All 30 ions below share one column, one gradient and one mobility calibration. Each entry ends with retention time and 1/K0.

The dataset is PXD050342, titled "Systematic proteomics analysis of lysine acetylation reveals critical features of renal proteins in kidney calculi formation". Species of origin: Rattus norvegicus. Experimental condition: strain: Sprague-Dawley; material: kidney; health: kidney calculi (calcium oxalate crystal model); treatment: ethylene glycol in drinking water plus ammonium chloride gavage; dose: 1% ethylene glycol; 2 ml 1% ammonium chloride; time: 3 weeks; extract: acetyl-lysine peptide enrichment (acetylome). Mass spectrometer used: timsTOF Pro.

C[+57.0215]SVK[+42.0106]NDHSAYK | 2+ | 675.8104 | 7.9 min | 0.967
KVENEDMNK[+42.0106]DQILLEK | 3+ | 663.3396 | 29.0 min | 0.864
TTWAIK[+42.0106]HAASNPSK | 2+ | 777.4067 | 18.5 min | 1.088
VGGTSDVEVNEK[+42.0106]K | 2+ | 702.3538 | 12.3 min | 0.981
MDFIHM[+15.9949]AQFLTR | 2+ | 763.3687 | 44.0 min | 1.079
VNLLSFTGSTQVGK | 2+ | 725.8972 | 42.8 min | 1.009
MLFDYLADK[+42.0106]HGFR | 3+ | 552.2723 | 48.4 min | 0.866
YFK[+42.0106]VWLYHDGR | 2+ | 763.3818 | 40.6 min | 1.052
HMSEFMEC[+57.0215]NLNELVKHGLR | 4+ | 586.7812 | 41.4 min | 0.886
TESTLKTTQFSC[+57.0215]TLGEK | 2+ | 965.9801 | 39.6 min | 1.191
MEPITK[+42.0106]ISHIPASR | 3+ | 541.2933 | 32.5 min | 0.849
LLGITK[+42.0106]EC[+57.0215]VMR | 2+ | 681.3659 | 39.7 min | 1.001
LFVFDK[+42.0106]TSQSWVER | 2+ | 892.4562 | 49.7 min | 1.139
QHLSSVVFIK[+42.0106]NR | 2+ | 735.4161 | 28.8 min | 1.032
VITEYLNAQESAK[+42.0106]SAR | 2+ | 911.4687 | 29.7 min | 1.153
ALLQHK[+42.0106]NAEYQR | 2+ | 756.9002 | 13.6 min | 1.077
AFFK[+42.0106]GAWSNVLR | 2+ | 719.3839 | 48.8 min | 1.025
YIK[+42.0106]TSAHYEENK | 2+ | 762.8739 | 10.0 min | 1.077
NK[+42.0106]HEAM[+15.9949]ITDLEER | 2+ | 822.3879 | 17.6 min | 1.094
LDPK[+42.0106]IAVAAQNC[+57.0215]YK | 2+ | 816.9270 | 31.9 min | 1.081
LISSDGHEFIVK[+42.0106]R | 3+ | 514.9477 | 27.7 min | 0.821
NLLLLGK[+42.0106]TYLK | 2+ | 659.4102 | 51.5 min | 1.001
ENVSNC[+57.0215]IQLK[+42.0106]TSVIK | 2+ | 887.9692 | 38.6 min | 1.117
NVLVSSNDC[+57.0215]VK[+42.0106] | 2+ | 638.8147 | 27.3 min | 0.956
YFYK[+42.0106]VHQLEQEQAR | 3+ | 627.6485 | 26.9 min | 0.874
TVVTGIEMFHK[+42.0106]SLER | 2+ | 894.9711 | 41.5 min | 1.210
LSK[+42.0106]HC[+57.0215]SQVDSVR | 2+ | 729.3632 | 9.5 min | 1.031
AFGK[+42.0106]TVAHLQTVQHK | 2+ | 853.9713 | 17.5 min | 1.165
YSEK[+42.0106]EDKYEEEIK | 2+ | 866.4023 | 16.8 min | 1.144
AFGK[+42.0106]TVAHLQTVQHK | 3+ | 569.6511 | 17.5 min | 0.874